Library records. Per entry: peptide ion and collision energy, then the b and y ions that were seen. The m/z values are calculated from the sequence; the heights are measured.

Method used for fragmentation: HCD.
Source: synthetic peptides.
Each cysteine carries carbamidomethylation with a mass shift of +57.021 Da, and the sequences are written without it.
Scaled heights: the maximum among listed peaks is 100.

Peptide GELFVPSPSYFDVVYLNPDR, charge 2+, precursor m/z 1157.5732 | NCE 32
175.119	9	y1+
187.071	16	b2+
300.155	100	b3+
387.199	14	y3+
447.224	34	b4+
546.292	10	b5+
614.326	9	y5+
777.389	21	y6+
792.888	17	y13++
836.404	2	y14++
876.457	17	y7+
884.931	11	y15++
934.465	3	y16++
975.526	22	y8+
1090.553	12	y9+
1237.621	13	y10+
1400.684	6	y11+
1487.717	4	y12+
1584.769	16	y13+
1671.801	6	y14+
1768.854	98	y15+
1867.922	4	y16+

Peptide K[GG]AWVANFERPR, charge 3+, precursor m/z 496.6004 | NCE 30
175.119	2	y1+
214.640	1	y3++
272.172	3	y2+
314.182	4	b2+
409.717	2	y6++
428.273	2	y3+
445.236	11	y7++
494.770	22	y8++
500.262	3	b3+
587.809	100	y9++
623.328	55	y10++
889.464	2	y7+

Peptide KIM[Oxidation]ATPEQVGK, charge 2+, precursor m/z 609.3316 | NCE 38
147.113	29	y1+
204.134	100	y2+
242.186	10	b2+
281.157	5	b5++
303.203	43	y3+
329.182	3	y6++
329.683	3	b6++
389.222	8	b3+
394.205	6	b7++
431.261	17	y4+
460.259	6	b4+
560.304	6	y5+
561.307	49	b5+
657.357	92	y6+
658.359	17	b6+
758.404	22	y7+
787.402	32	b7+
829.441	21	y8+
915.460	21	b8+
976.477	16	y9+
1014.529	3	b9+
1089.561	6	y10+

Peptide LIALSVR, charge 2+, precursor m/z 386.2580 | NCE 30
175.119	9	y1+
227.175	11	b2+
298.213	2	b3+
361.219	7	y3+
474.303	13	y4+
545.341	100	y5+
658.425	12	y6+

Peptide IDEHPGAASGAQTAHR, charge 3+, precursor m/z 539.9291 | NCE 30
156.593	2	y2++
175.119	19	y1+
192.111	3	y3++
229.118	13	b2+
242.635	12	y4++
306.664	13	y5++
312.178	17	y2+
342.183	12	y6++
358.161	3	b3+
360.669	5	b7++
370.694	15	y7++
383.215	35	y3+
396.188	5	b8++
414.210	16	y8++
439.704	3	b9++
449.728	5	y9++
468.215	14	b10++
484.263	81	y4+
495.220	30	b4+
503.733	7	b11++
513.757	7	y11++
562.284	100	y12++
567.762	5	b12++
612.321	40	y5+
630.813	8	y13++
649.294	1	b6+
683.358	7	y6+
695.335	6	y14++
720.331	7	b7+
740.380	12	y7+
752.848	19	y15++
791.368	10	b8+
827.412	9	y8+
878.400	5	b9+
898.449	2	y9+
935.422	15	b10+
1006.459	13	b11+
1026.508	2	y11+
1123.560	3	y12+
1134.517	2	b12+

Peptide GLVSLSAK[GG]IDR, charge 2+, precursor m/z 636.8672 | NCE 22
171.113	14	b2+
175.119	9	y1+
270.181	26	b3+
290.146	14	y2+
357.213	18	b4+
402.222	3	y6++
403.230	15	y3+
458.764	6	y7++
470.297	16	b5+
502.280	37	y8++
551.814	63	y9++
557.329	8	b6+
608.356	6	y10++
628.366	17	b7+
645.368	22	y4+
716.405	32	y5+
803.437	100	y6+
870.504	9	b8+
916.521	28	y7+
983.588	9	b9+
1003.553	71	y8+
1098.615	7	b10+
1102.621	9	y9+

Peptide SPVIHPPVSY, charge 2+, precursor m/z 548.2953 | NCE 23
182.081	53	y1+
185.092	22	b2+
269.113	100	y2+
284.160	21	b3+
364.708	2	b7++
368.182	1	y3+
397.245	11	b4+
414.242	30	b8++
456.253	7	y8++
457.758	42	b9++
465.234	4	y4+
504.779	49	y9++
534.303	53	b5+
562.287	71	y5+
631.356	5	b6+
699.346	20	y6+
728.409	2	b7+
812.430	28	y7+
827.477	86	b8+
911.499	35	y8+
914.509	42	b9+
1008.551	2	y9+

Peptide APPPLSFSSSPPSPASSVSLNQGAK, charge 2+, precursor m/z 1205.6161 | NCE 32
169.097	33	b2+
266.150	5	b3+
275.171	4	y3+
403.230	5	y4+
476.287	6	b5+
517.273	21	y5+
563.319	5	b6+
630.357	4	y6+
717.389	27	y7+
720.378	11	y15++
903.489	6	y9+
971.483	22	b10+
990.521	6	y10+
1121.571	73	y23++
1158.611	29	y12+
1170.098	50	y24++
1252.621	5	b13+
1342.696	17	y14+
1439.749	100	y15+
1526.781	13	y16+
1613.813	11	y17+
1700.845	15	y18+
1934.945	4	y20+

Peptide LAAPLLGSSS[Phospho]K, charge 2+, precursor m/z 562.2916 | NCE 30
147.113	12	y1+
185.128	100	b2+
256.166	23	b3+
353.218	3	b4+
434.712	24	y8++
466.302	4	b5+
470.231	7	y9++
505.750	42	y10++
545.197	19	y5+
579.386	2	b6+
658.281	12	y6+
868.418	58	y8+
939.455	24	y9+
1010.492	30	y10+

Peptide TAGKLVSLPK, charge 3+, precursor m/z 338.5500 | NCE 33
147.113	17	y1+
173.092	7	b2+
244.166	100	y2+
357.250	6	y3+
358.208	1	b4+
392.768	2	y7++
421.279	3	y8++
444.282	13	y4+
456.797	2	y9++
471.293	3	b5+
543.350	11	y5+
570.361	2	b6+
656.434	13	y6+

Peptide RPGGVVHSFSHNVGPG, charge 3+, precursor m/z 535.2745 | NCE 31
173.092	98	y2+
230.114	56	y3+
329.182	5	y4+
352.204	22	b7++
395.720	11	b8++
467.272	9	b5+
512.770	6	b10++
566.341	36	b6+
581.299	35	b11++
638.321	100	b12++
667.316	6	y7+
687.855	33	b13++
703.400	9	b7+
716.366	43	b14++
901.416	8	y9+
937.500	7	b9+
1024.532	9	b10+

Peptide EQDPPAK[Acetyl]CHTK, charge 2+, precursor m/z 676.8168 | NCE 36
147.113	6	y1+
248.160	10	y2+
258.108	7	b2+
373.135	3	b3+
385.219	8	y3+
442.226	37	y7++
490.753	84	y8++
545.250	13	y4+
715.356	19	y5+
786.393	20	y6+
883.445	78	y7+
980.498	100	y8+
1095.525	7	y9+

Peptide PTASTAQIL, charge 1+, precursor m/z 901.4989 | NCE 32
132.102	8	y1+
199.108	20	b2+
270.145	49	b3+
357.177	46	b4+
373.245	6	y3+
458.225	22	b5+
529.262	51	b6+
657.320	100	b7+
770.404	35	b8+